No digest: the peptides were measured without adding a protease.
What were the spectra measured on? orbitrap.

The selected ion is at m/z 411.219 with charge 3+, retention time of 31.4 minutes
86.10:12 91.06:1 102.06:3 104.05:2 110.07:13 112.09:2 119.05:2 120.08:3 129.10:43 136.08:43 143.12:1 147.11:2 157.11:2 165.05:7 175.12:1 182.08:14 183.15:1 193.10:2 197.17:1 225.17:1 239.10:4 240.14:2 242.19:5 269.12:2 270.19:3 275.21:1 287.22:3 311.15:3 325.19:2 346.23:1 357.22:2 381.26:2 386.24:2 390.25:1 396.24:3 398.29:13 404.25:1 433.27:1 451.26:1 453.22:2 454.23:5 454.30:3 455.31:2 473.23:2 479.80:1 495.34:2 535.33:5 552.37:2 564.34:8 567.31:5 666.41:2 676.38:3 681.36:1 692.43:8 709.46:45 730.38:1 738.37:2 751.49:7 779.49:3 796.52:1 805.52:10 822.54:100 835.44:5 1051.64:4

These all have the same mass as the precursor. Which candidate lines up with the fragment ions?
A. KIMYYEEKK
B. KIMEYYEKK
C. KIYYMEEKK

Answer: B
Matches among the b and y ions: 4 for A, 6 for B and 4 for C.

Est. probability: 99%
What each peak is: {"imm. L/I": 86.10, "imm. E": 102.06, "imm. M": 104.05, "y1-H2O": 129.10, "imm. Y": 136.08, "y1": 147.11, "b2": 242.19, "y2": 275.21, "y3-H2O": 386.24, "y3": 404.25, "y4": 567.31, "y5": 730.38}